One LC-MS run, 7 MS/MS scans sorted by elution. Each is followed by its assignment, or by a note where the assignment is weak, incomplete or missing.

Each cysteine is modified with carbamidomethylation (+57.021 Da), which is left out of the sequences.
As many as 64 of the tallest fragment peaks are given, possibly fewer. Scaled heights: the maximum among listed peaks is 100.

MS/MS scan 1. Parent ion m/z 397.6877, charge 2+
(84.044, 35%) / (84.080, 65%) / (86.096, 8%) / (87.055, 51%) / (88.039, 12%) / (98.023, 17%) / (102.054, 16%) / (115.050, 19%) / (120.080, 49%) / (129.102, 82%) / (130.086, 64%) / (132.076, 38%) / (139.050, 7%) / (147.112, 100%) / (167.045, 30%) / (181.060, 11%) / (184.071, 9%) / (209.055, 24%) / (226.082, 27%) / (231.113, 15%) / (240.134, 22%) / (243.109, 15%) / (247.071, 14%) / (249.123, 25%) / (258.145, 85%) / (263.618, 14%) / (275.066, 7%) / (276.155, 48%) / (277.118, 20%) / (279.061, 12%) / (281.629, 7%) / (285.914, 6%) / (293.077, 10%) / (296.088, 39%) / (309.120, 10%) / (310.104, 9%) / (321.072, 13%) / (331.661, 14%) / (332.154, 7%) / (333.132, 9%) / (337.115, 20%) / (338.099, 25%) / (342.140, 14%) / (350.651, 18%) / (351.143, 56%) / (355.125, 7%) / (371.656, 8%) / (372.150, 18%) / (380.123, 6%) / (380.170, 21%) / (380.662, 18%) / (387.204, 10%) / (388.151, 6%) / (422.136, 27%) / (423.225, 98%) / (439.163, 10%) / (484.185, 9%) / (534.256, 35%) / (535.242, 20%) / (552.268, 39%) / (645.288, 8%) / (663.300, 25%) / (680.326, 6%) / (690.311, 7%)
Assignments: -
Proposed sequence: unidentified

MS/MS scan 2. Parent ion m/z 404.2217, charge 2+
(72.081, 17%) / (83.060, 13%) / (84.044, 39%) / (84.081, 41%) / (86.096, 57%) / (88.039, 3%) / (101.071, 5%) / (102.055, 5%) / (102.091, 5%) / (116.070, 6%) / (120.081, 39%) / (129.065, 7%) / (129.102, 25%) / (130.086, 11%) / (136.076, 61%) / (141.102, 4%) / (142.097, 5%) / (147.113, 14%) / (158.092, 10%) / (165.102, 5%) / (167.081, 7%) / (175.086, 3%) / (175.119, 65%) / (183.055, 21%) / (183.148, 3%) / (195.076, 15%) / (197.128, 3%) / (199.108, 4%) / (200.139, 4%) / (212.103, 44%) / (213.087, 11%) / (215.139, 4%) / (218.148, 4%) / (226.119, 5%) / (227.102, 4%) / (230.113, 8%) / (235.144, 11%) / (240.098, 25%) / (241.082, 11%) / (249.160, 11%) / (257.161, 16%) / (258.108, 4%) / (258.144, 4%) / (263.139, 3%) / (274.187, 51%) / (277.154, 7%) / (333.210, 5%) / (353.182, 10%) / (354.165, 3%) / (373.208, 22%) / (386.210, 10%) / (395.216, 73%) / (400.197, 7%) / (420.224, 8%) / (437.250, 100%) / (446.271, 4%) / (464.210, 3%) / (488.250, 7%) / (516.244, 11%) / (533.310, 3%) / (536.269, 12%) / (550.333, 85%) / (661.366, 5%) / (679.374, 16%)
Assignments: -
Proposed sequence: no confident match

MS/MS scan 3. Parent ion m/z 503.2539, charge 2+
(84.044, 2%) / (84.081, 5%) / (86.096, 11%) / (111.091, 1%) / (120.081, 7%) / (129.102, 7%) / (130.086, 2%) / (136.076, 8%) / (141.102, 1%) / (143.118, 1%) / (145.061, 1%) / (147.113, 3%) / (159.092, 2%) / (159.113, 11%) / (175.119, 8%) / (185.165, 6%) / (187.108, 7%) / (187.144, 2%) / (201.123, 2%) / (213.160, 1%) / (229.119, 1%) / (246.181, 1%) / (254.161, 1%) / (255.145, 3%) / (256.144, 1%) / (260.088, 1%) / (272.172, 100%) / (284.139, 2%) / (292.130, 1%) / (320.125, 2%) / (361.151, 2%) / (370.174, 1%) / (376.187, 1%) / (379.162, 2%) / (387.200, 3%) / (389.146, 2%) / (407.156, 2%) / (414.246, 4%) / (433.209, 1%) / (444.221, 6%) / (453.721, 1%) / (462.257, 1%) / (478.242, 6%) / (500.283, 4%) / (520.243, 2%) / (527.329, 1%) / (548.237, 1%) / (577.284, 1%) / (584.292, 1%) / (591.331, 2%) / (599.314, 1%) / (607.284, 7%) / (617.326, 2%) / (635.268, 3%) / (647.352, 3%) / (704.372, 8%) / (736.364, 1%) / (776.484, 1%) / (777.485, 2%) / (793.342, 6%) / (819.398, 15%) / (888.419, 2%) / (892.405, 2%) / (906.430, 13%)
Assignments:
  175.119 y(1)+ +R
  272.172 y(2)+ +P
  906.430 y(8)+
  453.721 y(8)++
  213.160 b(2)+ +VI
  254.161 y(2)-H2O+
  255.145 y(2)-NH3+
  888.419 y(8)-H2O+
  185.165 a(2)+
  201.123 IS internal
  84.044 immonium E-H2O
  86.096 immonium L/I
Proposed sequence: VISEAM[Oxidation]SPR [0.50]

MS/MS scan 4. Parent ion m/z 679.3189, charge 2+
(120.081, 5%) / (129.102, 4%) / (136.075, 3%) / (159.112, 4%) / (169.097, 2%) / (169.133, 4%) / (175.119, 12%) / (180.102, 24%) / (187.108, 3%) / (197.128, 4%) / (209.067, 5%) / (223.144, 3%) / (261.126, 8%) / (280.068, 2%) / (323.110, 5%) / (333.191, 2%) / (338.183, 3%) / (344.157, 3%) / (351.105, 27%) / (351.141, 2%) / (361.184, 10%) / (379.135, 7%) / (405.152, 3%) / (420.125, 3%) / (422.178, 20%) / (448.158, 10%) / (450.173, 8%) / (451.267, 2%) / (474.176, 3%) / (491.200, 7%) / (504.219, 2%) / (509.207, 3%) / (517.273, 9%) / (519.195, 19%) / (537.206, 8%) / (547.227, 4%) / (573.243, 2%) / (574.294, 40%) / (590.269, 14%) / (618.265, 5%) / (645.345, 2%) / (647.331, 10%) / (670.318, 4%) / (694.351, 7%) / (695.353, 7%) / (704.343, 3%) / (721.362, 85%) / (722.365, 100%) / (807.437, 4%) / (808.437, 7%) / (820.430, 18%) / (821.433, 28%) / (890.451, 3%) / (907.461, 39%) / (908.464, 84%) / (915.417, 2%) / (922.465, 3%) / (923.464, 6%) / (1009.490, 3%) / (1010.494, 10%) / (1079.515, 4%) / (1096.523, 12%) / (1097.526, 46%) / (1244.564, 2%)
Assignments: -
Proposed sequence: no confident match

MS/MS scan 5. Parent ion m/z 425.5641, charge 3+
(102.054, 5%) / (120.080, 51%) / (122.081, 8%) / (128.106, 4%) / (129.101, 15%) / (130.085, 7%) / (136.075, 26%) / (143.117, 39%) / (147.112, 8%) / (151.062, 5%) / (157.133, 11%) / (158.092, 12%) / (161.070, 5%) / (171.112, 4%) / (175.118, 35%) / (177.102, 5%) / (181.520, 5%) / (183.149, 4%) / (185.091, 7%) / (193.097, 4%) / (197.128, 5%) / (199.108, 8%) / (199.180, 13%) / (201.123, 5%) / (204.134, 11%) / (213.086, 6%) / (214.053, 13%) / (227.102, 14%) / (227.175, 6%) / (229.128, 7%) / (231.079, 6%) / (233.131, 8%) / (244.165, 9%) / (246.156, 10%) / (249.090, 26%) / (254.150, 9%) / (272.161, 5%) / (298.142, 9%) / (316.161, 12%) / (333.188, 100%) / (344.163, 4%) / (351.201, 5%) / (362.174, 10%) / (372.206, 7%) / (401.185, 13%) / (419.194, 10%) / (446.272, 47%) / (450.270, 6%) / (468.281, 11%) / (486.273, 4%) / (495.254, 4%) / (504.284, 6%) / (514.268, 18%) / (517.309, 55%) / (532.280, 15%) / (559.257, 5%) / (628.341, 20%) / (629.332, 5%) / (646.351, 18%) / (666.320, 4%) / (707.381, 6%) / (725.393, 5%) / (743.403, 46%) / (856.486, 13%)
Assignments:
  175.118 y(1)+ +R
  246.156 y(2)+ +A
  333.188 y(3)+ +S
  446.272 y(4)+ +I
  517.309 y(5)+ +A
  646.351 y(6)+ +E
  743.403 y(7)+ +P
  372.206 y(7)++
  856.486 y(8)+ +L
  171.112 b(2)+ +GL
  272.161 b(3)+ +T
  419.194 b(4)+ +M[Oxidation]
  532.280 b(5)+ +L
  629.332 b(6)+ +P
  158.092 y(1)-NH3+
  229.128 y(2)-NH3+
  316.161 y(3)-NH3+
  628.341 y(6)-H2O+
  725.393 y(7)-H2O+
  254.150 b(3)-H2O+
  401.185 b(4)-H2O+
  468.281 b(5)-CH4SO+
  514.268 b(5)-H2O+
  143.117 a(2)+
  244.165 a(3)+
  504.284 a(5)+
  199.108 PE-CO internal
  201.123 IS internal
  227.102 PE internal
  231.079 TM[Oxidation]-H2O internal
  249.090 TM[Oxidation] internal
  298.142 PEA internal
  344.163 LTM[Oxidation]-H2O internal
  362.174 LTM[Oxidation] internal
  102.054 immonium E
Proposed sequence: GLTM[Oxidation]LPEAISAR [0.99]

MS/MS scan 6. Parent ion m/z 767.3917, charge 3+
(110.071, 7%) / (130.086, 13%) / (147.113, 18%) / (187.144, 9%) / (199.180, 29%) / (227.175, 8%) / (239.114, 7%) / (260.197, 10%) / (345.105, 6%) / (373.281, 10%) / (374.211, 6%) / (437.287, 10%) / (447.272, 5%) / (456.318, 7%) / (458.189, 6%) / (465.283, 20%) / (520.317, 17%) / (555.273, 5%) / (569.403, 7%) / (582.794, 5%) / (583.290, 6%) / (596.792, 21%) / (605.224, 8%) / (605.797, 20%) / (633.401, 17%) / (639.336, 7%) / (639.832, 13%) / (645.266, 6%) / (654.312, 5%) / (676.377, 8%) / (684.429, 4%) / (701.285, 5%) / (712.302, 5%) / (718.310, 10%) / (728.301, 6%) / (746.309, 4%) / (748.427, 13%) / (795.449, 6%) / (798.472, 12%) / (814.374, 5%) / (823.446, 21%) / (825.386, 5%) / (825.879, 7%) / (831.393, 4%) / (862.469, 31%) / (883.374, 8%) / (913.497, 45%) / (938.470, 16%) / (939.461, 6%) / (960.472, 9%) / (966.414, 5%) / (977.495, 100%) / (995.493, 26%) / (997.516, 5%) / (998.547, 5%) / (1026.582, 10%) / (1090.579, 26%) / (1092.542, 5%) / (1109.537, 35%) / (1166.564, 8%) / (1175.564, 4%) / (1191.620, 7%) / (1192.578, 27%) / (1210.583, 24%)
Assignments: -
Proposed sequence: unassigned
Several fragments fit a peptide of similar m/z: IITHPNFNGNTLDNDIM[Oxidation]LIK/3 at m/z 767.06, with y(1)+ 147.113, b(2)+ 227.175, y(2)+ 260.197, y(3)+ 373.281, b(4)+ 465.283, y(4)+ 520.317, y(5)+ 633.401, b(6)+ 676.377, y(6)+ 748.427, b(7)+ 823.446, y(7)+ 862.469, y(8)+ 977.495, y(9)+ 1090.579

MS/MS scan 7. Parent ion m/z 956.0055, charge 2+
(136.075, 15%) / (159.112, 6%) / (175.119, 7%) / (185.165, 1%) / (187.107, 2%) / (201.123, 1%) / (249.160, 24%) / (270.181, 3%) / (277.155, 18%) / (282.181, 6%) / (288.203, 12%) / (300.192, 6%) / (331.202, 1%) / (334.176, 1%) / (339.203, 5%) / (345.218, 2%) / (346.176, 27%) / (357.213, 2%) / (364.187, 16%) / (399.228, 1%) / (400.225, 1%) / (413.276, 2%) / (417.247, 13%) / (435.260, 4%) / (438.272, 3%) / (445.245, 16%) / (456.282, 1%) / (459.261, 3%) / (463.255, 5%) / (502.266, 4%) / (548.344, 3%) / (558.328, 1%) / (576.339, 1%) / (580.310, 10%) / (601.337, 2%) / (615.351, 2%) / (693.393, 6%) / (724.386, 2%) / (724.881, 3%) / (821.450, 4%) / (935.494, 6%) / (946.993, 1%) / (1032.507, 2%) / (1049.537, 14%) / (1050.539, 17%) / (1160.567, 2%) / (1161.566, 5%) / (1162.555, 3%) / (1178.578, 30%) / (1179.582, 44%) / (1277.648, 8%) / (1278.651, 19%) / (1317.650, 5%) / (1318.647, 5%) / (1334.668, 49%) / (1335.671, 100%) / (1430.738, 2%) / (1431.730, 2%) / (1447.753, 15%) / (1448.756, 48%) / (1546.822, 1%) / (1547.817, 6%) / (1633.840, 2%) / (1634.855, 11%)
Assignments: -
Proposed sequence: unassigned
Several fragments fit a peptide of similar m/z: YLSVLGVENNQLYELR/2 at m/z 955.50, with y(1)+ 175.119, b(2)+ 277.155, y(2)+ 288.203, b(3)+ 364.187, y(3)+ 417.247, b(4)+ 463.255, b(5)+ 576.339, y(4)+ 580.310, y(5)+ 693.393, y(6)+ 821.450, y(7)+ 935.494, y(8)+ 1049.537, y(9)+ 1178.578, y(10)+ 1277.648, y(11)+ 1334.668, y(12)+ 1447.753, y(13)+ 1546.822

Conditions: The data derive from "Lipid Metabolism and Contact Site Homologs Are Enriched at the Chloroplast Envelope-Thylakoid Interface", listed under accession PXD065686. The sample originates from Lathyrus oleraceus. The sample: material: chloroplast membrane fraction; extract: sucrose gradient membrane fraction, in-gel tryptic digest. The protease here was trypsin. The instrument used was Orbitrap Eclipse.